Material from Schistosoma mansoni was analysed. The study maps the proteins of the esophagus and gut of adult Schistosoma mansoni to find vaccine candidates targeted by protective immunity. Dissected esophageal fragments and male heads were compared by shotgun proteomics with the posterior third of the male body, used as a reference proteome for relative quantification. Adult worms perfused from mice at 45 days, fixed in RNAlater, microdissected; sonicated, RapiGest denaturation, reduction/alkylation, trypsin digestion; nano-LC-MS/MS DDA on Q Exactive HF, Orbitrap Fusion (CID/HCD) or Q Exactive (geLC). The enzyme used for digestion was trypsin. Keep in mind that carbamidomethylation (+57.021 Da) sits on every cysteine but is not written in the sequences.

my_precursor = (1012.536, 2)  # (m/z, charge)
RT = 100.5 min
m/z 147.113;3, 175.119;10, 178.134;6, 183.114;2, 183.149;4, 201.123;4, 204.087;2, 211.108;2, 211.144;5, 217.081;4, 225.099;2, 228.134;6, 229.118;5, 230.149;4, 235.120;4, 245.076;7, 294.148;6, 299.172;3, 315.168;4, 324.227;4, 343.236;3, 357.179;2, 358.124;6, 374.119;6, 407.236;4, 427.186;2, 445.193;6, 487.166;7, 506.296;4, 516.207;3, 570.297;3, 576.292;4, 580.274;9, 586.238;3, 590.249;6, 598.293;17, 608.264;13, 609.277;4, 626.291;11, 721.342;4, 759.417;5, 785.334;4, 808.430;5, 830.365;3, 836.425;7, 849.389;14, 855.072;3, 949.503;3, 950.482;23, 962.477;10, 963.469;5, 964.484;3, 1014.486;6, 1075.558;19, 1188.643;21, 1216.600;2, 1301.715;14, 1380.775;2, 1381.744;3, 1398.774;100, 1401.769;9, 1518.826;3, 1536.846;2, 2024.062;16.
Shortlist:
1) LNSSSHPIIILGSECLQR - 99%
Modified residues: only the fixed ones; Molecular formula: C86H146N26O28S; Calculated mass: 2023.0521 Da; Cleavages seen: 10 of 17; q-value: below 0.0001; Taxon: Schistosoma mansoni; Order not shown by the fragments: L1-N2, S4-H6, G12-E14, C15-Q17
Peak assignments:
m/z 175.12: y1
m/z 183.15: int PI-CO
m/z 211.11: b2-NH3
m/z 211.14: int PI
m/z 217.08: int SE
m/z 225.10: int SH
m/z 228.13: b2
m/z 235.12: int HP
m/z 315.17: b3
m/z 324.23: int PII
m/z 576.29: y4
m/z 598.29: a6
m/z 626.29: b6
m/z 759.42: y13-H2O^2
m/z 808.43: a8
m/z 836.43: b8
m/z 849.39: y7
m/z 949.50: b9
m/z 962.48: y8
m/z 1075.56: y9
m/z 1188.64: y10
m/z 1301.72: y11
m/z 1380.78: y12-H2O
m/z 1381.74: y12-NH3
m/z 1398.77: y12
m/z 1518.83: y13-NH3
m/z 2024.06: precursor